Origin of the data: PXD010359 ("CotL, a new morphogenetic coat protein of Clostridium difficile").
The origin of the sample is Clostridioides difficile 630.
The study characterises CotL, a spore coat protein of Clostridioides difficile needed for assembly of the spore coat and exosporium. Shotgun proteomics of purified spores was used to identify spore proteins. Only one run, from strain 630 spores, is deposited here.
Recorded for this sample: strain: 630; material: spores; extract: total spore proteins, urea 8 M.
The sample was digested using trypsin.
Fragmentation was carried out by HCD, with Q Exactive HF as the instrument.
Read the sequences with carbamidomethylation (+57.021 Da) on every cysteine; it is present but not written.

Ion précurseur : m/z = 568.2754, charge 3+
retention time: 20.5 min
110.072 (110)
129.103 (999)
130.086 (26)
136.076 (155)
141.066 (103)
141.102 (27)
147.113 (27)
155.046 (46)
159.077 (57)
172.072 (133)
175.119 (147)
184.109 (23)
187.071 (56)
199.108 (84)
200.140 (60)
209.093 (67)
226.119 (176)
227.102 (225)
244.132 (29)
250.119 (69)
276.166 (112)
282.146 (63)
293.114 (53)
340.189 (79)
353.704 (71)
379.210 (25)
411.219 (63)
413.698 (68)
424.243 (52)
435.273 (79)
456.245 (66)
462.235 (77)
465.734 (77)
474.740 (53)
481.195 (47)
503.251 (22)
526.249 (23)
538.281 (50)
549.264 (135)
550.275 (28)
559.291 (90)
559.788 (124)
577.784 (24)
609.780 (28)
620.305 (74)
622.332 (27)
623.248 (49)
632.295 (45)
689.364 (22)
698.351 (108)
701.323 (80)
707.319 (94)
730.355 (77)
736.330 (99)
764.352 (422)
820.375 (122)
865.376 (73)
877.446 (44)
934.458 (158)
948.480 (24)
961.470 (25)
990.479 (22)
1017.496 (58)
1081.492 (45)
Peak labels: y1+ 175.119; y2+ 276.166; y4+ 462.235; y5+ 549.264; y6+ 620.305; y7+ 707.319; y8+ 764.352; y9+ 877.446; y10+ 934.458; y11+ 1081.492; y12++ 609.780; y15++ 730.355; b2+ 244.132; b6+ 622.332; b8++ 413.698; b12++ 577.784; y11-CH4SO+ 1017.496; y15-CH4SO++ 698.351; b2-H2O+ 226.119; b2-NH3+ 227.102; b4-NH3++ 199.108; int(GLAH) 379.210; imm. H 110.072
Ranking:
1. DKGLAHM[+15.9949]GIGSASGETR [98%]
Molecular formula: C68H115N23O26S
Calculated mass: 1701.8104 Da
Error: -3.6 ppm
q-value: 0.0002
Source protein: Cell division protein FtsZ (ftsZ, Q182X9)
Precursor neutral mass: 1701.804 Da